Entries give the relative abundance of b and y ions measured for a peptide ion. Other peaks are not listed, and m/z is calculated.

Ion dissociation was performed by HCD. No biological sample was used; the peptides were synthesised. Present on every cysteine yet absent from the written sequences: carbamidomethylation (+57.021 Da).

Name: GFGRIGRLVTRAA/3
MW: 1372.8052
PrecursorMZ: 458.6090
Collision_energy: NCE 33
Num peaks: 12
161.092 35 y2
205.097 37 b2
372.717 100 b7++
418.241 68 y4
422.262 25 y8++
429.259 26 b8++
478.793 75 b9++
478.804 75 y9++
517.309 67 y5
529.317 16 b10++
585.365 29 y11++
630.393 62 y6

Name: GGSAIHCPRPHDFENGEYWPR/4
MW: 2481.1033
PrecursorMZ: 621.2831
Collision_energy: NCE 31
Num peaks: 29
115.050 1 b2
175.119 6 y1
202.082 1 b3
229.629 1 y3++
272.172 16 y2
273.119 3 b4
311.161 2 y4++
386.203 1 b5
429.200 3 b12+++
458.251 13 y3
478.223 2 b13+++
521.237 4 b14+++
523.262 2 b6
559.251 3 b15+++
578.258 4 b16+++
585.783 2 b11++
621.314 100 y4
643.296 9 b12++
683.293 2 b7
716.831 3 b13++
750.357 5 y5
781.352 6 b14++
807.378 6 y6
838.373 3 b15++
866.884 6 b16++
900.416 2 y14++
921.421 3 y7
931.405 5 b17++
1012.937 1 b18++

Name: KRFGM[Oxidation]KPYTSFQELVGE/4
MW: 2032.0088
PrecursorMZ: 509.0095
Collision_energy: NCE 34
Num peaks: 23
148.060 64 y1
205.082 100 y2
285.203 3 b2
304.150 7 y3
382.715 1 b6++
431.242 1 b7++
453.901 3 b11+++
496.587 9 b12+++
512.773 2 b8++
539.601 5 b13+++
546.277 1 y5
563.297 4 b9++
577.296 2 b14+++
606.813 8 b10++
610.319 1 b15+++
636.329 2 b5
674.336 1 y6
680.348 27 b11++
744.377 31 b12++
764.424 4 b6
801.379 5 y14++
808.898 58 b13++
865.440 13 b14++

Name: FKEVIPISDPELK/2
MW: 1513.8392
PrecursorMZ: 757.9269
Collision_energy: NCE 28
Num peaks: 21
147.113 2 y1
260.197 5 y2
276.171 16 b2
405.213 12 b3
449.748 1 y8++
486.292 34 y4
504.282 14 b4
601.319 2 y5
617.366 33 b5
684.393 4 y12++
688.351 5 y6
714.419 1 b6
801.435 3 y7
827.503 1 b7
898.488 100 y8
1011.572 22 y9
1029.562 8 b9
1110.641 12 y10
1239.683 22 y11
1255.657 2 b11
1368.741 2 b12

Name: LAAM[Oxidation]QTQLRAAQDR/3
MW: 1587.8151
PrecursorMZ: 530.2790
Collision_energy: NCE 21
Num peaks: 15
175.119 2 y1
185.128 24 b2
256.166 6 b3
358.694 3 y6++
403.201 5 b4
415.236 4 y7++
479.265 4 y8++
515.279 1 b9++
529.789 21 y9++
560.279 1 y5
593.818 24 y10++
667.336 28 y11++
702.854 100 y12++
707.859 2 b13++
738.373 31 y13++

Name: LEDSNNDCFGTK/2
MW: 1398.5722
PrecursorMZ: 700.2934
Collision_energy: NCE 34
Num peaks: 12
147.113 99 y1
243.134 91 b2
305.182 56 y3
358.161 55 b3
452.250 58 y4
612.281 71 y5
727.308 56 y6
841.351 49 y7
955.394 47 y8
1042.426 40 y9
1157.453 100 y10
1286.495 54 y11

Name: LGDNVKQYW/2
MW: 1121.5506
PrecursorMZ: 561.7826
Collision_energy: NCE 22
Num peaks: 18
171.113 12 b2
205.097 94 y1
286.140 10 b3
368.160 30 y2
378.206 3 b7++
400.183 6 b4
459.738 6 b8++
476.730 4 y7++
496.219 5 y3
499.251 16 b5
624.314 37 y4
627.346 5 b6
723.382 11 y5
755.405 31 b7
837.425 9 y6
918.468 100 b8
952.452 17 y7
1009.474 28 y8

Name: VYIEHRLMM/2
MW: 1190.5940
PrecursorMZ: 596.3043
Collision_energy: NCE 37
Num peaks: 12
150.058 8 y1
263.139 37 b2
281.099 4 y2
344.175 10 y5++
399.716 3 b6++
408.696 3 y6++
465.238 100 y7++
550.284 16 y4
687.343 85 y5
816.385 75 y6
929.470 71 y7
1092.533 22 y8

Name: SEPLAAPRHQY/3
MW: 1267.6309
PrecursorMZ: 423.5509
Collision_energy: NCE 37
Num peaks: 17
182.081 9 y1
217.082 26 b2
310.140 3 y2
314.135 1 b3
350.680 12 y5++
386.198 6 y6++
421.717 6 y7++
427.219 1 b4
447.199 17 y3
478.259 4 y8++
526.785 1 y9++
591.307 1 y10++
603.300 4 y4
700.353 64 y5
771.390 33 y6
842.427 100 y7
955.511 40 y8

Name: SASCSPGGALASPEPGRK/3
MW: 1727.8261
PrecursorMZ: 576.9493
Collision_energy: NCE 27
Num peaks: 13
147.113 10 y1
159.076 35 b2
246.108 8 b3
342.195 16 y6++
385.711 8 y7++
457.288 11 y4
618.838 100 y13++
662.354 100 y14++
683.383 21 y6
742.370 37 y15++
770.416 13 y7
785.886 99 y16++
841.453 9 y8